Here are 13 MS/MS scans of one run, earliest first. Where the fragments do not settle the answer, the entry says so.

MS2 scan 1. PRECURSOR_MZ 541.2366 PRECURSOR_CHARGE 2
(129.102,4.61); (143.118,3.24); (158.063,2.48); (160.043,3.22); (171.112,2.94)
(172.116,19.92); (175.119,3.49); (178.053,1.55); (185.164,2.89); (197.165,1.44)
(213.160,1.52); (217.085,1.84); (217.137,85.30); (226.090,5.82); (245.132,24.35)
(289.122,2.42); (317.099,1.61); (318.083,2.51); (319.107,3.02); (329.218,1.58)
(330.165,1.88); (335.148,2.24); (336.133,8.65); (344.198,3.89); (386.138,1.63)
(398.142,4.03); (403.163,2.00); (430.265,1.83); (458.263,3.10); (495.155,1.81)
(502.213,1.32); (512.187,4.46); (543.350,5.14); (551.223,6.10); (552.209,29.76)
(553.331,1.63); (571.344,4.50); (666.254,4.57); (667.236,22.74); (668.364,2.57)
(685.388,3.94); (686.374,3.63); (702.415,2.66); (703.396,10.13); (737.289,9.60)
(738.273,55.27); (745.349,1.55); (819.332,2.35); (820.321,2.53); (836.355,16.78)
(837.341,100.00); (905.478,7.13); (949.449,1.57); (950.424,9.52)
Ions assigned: nothing assigned
Putative peptide: no reliable match
Observed mass: 1080.459 Da

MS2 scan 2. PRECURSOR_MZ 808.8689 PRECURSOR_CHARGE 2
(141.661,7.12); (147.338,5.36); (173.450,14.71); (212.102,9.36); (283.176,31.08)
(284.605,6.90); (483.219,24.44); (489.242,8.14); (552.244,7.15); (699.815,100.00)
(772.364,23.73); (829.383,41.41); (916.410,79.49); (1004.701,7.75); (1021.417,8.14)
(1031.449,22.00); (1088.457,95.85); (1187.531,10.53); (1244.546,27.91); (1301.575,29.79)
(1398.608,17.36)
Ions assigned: 489.242: y3 | 772.364: y6 | 829.383: y7 | 916.410: y8 | 1031.449: y9 | 1088.457: y10 | 1187.531: y11 | 1244.546: y12 | 1301.575: y13 | 1398.608: y14 | 699.815: y14++ | 212.102: PGG internal | 483.219: PGGVGD internal
Putative peptide: FAPGGVGDSGPGEE[Carbamidomethyl]QR
Probability correct: 65%
Competing matches: FAPGGVGDSGPGE[Carbamidomethyl]EQR (confidence 5%)
Same sequence; the site is what is uncertain.
Observed mass: 1615.723 Da

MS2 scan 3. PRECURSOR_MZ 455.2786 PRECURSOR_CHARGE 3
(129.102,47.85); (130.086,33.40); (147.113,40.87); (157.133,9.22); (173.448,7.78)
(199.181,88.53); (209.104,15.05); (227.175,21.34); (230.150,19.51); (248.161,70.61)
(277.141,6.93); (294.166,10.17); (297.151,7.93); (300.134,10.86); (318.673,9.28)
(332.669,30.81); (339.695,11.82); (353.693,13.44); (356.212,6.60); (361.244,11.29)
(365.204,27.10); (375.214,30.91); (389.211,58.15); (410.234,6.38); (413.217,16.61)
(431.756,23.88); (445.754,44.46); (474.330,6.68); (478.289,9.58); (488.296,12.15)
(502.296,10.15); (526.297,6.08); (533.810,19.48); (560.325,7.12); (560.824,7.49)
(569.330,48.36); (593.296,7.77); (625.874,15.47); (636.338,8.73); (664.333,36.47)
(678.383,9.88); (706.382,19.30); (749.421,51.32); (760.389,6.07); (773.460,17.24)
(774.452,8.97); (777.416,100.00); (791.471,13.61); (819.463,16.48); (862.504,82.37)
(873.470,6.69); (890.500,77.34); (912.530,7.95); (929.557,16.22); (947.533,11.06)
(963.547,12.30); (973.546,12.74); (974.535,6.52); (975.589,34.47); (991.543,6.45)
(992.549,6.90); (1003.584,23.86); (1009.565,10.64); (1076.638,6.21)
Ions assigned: 147.113: y1 | 248.161: y2 | 361.244: y3 | 474.330: y4 | 773.460: y6 | 929.557: y7 | 533.810: y8++ | 356.212: y8+++ | 569.330: y9++ | 625.874: y10++ | 227.175: b2 | 890.500: b7 | 445.754: b7++ | 1003.584: b8 | 502.296: b8++ | 129.102: y1-H2O | 130.086: y1-NH3 | 230.150: y2-H2O | 912.530: y7-NH3 | 560.325: y9-H2O++ | 873.470: b7-NH3 | 199.181: a2 | 862.504: a7 | 975.589: a8 | 209.104: AH internal | 294.166: HR internal | 300.134: PW[Oxidation] internal | 365.204: AHR internal | 413.217: PW[Oxidation]L internal | 478.289: LAHR internal | 593.296: HRPW[Oxidation] internal | 560.824: y9-H2O++ M+1
Putative peptide: LLAHRPW[Oxidation]LITK
Probability correct: 55%
Competing matches: LLAHRP[Oxidation]WLITK (confidence 20%)
Same sequence; the site is what is uncertain.
Observed mass: 1362.814 Da

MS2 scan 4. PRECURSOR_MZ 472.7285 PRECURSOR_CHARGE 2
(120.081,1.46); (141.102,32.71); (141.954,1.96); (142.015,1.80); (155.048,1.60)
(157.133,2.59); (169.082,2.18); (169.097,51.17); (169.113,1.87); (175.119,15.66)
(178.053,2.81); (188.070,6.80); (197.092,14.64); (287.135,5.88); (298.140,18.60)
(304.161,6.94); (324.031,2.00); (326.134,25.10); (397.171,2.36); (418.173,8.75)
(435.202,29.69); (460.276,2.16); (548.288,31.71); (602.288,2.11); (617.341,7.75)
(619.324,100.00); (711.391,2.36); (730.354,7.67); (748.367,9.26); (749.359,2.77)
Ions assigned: 175.119: y1 | 304.161: y2 | 435.202: y3 | 548.288: y4 | 619.324: y5 | 748.367: y6 | 197.092: b2 | 326.134: b3 | 397.171: b4 | 287.135: y2-NH3 | 418.173: y3-NH3 | 730.354: y6-H2O | 169.097: a2 | 298.140: a3
Putative peptide: D[Dehydrated]VEALMER
Probability correct: 90%
Molecular formula: C39H65N11O14S
Explained intensity: 81%
Observed mass: 943.442 Da

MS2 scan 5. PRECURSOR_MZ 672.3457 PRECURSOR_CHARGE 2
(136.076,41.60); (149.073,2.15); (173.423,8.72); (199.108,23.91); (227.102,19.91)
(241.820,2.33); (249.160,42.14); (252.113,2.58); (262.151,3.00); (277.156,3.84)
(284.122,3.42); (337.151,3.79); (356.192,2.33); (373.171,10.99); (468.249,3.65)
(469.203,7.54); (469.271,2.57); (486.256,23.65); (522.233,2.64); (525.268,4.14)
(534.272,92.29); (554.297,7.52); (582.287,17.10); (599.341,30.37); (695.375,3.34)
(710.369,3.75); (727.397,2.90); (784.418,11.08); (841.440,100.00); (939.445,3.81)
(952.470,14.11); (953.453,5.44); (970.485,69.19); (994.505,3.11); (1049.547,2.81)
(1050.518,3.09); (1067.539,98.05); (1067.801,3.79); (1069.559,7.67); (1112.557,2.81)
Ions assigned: 373.171: y3 | 486.256: y4 | 599.341: y5 | 727.397: y6 | 784.418: y7 | 841.440: y8 | 970.485: y9 | 1067.539: y10 | 534.272: y10++ | 277.156: b2 | 468.249: y4-H2O | 710.369: y6-NH3 | 952.470: y9-H2O | 953.453: y9-NH3 | 525.268: y10-H2O++ | 1050.518: b10-H2O | 249.160: a2 | 199.108: PE-CO internal | 227.102: PE internal | 284.122: PEG internal | 356.192: GGQL internal | 469.203: PEGGQ internal | 582.287: PEGGQL internal | 136.076: immonium Y
Putative peptide: LYPEGGQLLD[Dehydrated]EK
Probability correct: 50%
Competing matches: LYPEGGQLLDE[Dehydrated]K (confidence 40%)
Same sequence; the site is what is uncertain.
Observed mass: 1342.677 Da

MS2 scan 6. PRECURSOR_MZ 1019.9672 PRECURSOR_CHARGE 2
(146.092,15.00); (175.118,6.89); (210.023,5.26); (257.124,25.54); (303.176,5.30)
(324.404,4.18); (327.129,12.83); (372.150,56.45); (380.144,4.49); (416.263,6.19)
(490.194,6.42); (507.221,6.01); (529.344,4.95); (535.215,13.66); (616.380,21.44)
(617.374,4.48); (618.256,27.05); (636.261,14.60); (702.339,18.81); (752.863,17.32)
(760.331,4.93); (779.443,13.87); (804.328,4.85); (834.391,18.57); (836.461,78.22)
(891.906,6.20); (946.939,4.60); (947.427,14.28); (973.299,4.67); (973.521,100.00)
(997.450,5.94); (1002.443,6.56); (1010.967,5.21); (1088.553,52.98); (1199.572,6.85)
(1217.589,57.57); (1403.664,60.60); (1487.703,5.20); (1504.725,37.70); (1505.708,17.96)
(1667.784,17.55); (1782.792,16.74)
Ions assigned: 175.118: y1 | 303.176: y2 | 416.263: y3 | 529.344: y4 | 616.380: y5 | 779.443: y6 | 836.461: y7 | 973.521: y8 | 1088.553: y9 | 1217.589: y10 | 1403.664: y11 | 702.339: y11++ | 1504.725: y12 | 752.863: y12++ | 1667.784: y13 | 834.391: y13++ | 1782.792: y14 | 891.906: y14++ | 257.124: b2 | 372.150: b3 | 535.215: b4 | 636.261: b5 | 1199.572: y10-H2O | 1487.703: y12-NH3 | 946.939: y15-H2O++ | 947.427: y15-NH3++ | 618.256: b5-H2O | 804.328: b6-H2O | 507.221: a4 | 1010.967: precursor-H2O++ | 380.144: DYT internal
Putative peptide: [Carbamidomethyl]-AQDYTWEDHGYSLIQR
Probability correct: 75%
Observed mass: 2037.920 Da

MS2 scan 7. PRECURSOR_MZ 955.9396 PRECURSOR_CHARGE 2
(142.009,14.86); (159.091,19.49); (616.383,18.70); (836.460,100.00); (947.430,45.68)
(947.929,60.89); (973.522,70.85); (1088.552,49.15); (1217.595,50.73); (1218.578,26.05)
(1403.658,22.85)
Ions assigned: 616.383: y5 | 836.460: y7 | 973.522: y8 | 1088.552: y9 | 1217.595: y10 | 1403.658: y11 | 947.430: precursor-NH3++ | 159.091: immonium W | 947.929: precursor-NH3++ M+1
Putative peptide: QDYTWEDHGYSLIQR
Probability correct: 90%
Molecular formula: C85H119N23O28
Explained intensity: 91%
Observed mass: 1909.865 Da

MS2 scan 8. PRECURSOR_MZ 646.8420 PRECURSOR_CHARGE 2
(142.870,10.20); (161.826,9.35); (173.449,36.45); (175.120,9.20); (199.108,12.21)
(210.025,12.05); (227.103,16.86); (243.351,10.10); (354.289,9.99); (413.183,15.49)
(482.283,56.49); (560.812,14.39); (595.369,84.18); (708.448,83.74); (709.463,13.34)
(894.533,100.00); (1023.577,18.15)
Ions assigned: 175.120: y1 | 482.283: y4 | 595.369: y5 | 708.448: y6 | 894.533: y7 | 1023.577: y8 | 560.812: y9++ | 199.108: PE-CO internal | 227.103: PE internal | 413.183: PEW internal
Putative peptide: GDPEWLLGLHR
Probability correct: 99%
Molecular formula: C59H89N17O16
Explained intensity: 80%
Observed mass: 1291.669 Da

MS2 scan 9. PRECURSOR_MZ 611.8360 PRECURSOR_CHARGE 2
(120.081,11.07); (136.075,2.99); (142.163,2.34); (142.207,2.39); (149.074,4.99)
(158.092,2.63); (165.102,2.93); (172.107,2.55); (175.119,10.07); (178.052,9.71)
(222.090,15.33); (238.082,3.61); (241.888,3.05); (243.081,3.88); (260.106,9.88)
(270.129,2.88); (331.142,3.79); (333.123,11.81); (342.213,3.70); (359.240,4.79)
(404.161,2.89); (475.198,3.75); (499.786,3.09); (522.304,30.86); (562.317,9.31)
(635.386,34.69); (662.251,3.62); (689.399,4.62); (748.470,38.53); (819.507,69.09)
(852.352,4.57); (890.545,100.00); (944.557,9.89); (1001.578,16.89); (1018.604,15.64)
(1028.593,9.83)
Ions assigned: 175.119: y1 | 359.240: y3 | 522.304: y4 | 635.386: y5 | 748.470: y6 | 819.507: y7 | 890.545: y8 | 1018.604: y9 | 333.123: b2 | 404.161: b3 | 475.198: b4 | 158.092: y1-NH3 | 342.213: y3-NH3 | 1001.578: y9-NH3 | 136.075: immonium Y
Putative peptide: [Carbamidomethyl]-M[Oxidation]QAALLYALR
Probability correct: 90%
Molecular formula: C54H91N15O15S
Explained intensity: 74%
Observed mass: 1221.657 Da

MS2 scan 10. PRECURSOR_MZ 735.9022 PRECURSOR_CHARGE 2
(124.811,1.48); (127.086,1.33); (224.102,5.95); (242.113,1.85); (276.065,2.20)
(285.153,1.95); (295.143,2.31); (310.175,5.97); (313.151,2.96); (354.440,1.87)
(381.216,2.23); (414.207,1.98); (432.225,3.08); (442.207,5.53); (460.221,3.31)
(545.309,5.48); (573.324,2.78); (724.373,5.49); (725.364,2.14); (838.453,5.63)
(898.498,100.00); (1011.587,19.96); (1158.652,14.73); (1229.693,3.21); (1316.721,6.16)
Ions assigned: 898.498: y7 | 1011.587: y8 | 1158.652: y9 | 1229.693: y10 | 1316.721: y11 | 242.113: b3 | 313.151: b4 | 460.221: b5 | 224.102: b3-H2O | 295.143: b4-H2O | 442.207: b5-H2O | 127.086: a2 | 432.225: a5
Putative peptide: GPSAFIPVE[Carbamidomethyl]EVLR
Probability correct: 35%
Competing matches: GPSAFIPVEE[Carbamidomethyl]VLR (confidence 35%)
Same sequence; the site is what is uncertain.
Observed mass: 1469.790 Da

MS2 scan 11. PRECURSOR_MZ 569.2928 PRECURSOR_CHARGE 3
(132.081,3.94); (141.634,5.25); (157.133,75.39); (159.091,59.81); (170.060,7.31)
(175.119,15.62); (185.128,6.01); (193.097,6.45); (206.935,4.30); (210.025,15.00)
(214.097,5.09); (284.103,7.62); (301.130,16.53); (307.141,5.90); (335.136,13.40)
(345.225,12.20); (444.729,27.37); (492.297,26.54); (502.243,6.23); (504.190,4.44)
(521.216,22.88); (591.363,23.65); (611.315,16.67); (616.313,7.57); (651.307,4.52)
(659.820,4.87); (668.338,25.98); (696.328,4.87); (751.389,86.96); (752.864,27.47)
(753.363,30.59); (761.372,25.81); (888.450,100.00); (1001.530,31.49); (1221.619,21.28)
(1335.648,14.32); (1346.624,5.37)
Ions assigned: nothing assigned
Putative peptide: no reliable match
Observed mass: 1704.857 Da

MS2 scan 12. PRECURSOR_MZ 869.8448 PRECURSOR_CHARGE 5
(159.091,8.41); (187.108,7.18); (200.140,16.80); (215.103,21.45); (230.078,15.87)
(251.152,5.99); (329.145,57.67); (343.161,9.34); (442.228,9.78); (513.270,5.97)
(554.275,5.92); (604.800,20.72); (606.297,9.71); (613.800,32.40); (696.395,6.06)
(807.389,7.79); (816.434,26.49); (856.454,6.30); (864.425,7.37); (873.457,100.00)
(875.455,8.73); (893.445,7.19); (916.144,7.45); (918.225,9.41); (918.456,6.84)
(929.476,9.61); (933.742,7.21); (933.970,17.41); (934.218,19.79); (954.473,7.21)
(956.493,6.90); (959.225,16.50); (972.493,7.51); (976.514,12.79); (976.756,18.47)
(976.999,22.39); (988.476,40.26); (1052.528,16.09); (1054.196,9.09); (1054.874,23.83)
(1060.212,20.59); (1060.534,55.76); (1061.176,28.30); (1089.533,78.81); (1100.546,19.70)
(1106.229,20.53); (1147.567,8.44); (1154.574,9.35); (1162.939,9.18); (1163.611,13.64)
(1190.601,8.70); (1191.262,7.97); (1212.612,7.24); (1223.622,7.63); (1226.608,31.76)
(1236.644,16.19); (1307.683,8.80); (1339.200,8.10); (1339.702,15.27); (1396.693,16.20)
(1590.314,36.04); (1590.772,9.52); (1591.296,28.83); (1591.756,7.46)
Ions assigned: 606.297: y5 | 816.434: y7 | 873.457: y8 | 988.476: y9 | 1089.533: y10 | 1226.608: y11 | 613.800: y11++ | 1339.702: y12 | 1060.212: y26+++ | 215.103: b2 | 329.145: b3 | 442.228: b4 | 513.270: b5 | 604.800: y11-H2O++ | 856.454: y15-NH3++ | 187.108: a2 | 230.078: DN internal | 251.152: LH internal | 343.161: DNL internal | 159.091: immonium W
Putative peptide: VDNLAVVM[Oxidation]GLHPDYFTSFWRLHYLLLHTDGPLASSWR via the M+2 peak
Probability correct: 65%
Competing matches: VDNLAVVMGLHPDYFTSFW[Oxidation]RLHYLLLHTDGPLASSWR via the M+2 peak (confidence 15%)
Same sequence; the site is what is uncertain.
Observed mass: 4344.188 Da (M+2 peak)

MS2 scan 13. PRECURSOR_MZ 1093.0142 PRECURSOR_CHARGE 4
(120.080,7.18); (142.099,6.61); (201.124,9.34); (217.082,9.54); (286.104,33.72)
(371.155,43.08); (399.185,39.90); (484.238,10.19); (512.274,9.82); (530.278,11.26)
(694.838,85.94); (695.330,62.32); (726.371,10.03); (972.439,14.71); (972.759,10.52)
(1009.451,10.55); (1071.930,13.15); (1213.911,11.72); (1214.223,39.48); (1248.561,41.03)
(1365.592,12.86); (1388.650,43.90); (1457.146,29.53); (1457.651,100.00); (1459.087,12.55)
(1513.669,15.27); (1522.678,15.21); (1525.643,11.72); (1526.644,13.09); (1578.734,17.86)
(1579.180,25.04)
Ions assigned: nothing assigned
Putative peptide: no reliable match
Observed mass: 4368.028 Da

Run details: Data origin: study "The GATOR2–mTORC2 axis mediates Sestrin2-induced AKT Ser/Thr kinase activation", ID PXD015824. Origin (species): Homo sapiens. Conditions of this sample: strain: HepG2; material: cell lysate; extract: anti-Flag pull-down; time: 24 h after adenovirus. Enzymatic digestion was performed using trypsin. Instrument: Orbitrap Fusion (fragmentation by HCD).